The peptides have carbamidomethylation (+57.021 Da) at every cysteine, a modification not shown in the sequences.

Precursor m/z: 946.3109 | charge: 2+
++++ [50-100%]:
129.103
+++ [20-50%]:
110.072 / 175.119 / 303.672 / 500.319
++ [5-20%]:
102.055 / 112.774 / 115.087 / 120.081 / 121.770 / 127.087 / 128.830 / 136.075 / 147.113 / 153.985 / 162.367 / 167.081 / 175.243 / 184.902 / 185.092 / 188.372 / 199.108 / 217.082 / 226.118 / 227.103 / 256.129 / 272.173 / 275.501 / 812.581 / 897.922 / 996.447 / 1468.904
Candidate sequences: none found

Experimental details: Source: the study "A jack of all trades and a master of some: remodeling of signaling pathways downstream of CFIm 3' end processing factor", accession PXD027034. Sample origin: Homo sapiens. These spectra were measured on Q Exactive HF.